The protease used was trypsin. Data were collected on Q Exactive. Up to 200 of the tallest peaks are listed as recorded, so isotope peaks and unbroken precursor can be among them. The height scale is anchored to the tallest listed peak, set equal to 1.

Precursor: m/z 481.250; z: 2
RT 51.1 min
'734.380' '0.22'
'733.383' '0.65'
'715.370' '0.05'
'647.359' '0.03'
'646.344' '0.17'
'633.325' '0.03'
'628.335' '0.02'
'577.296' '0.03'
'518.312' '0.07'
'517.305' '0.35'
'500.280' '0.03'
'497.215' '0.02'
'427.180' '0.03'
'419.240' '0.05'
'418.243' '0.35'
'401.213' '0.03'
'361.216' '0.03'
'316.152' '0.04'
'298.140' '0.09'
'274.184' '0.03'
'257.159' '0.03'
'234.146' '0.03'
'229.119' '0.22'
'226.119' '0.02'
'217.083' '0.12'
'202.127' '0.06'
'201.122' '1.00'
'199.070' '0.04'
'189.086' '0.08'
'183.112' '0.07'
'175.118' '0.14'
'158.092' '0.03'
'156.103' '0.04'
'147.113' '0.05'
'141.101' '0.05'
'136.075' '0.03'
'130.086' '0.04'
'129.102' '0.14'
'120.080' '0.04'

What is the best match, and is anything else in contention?
DLSEVGSVR [near certain, 99%]

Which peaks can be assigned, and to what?
ion	m/z
y1	175.118
y2	274.184
y3	361.216
y4	418.243
y5	517.305
y6	646.344
y7	733.383
b2	229.119
b3	316.152
y1-NH3	158.092
y2-NH3	257.159
y4-NH3	401.213
y5-NH3	500.280
y6-H2O	628.335
y7-H2O	715.370
b3-H2O	298.140
b4-H2O	427.180
a2	201.122
internal SE-CO	189.086
internal SE-H2O	199.070
internal SE	217.083
a2 iso1	202.127
y5 iso1	518.312
y7 iso1	734.380

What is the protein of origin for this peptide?
Plectin (Plec, P30427), residues 3480 to 3488 (other genes whose proteins hold it: 1).

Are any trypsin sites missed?
None were missed.

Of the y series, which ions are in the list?
y1, y2, y3, y4, y5, y6 and y7.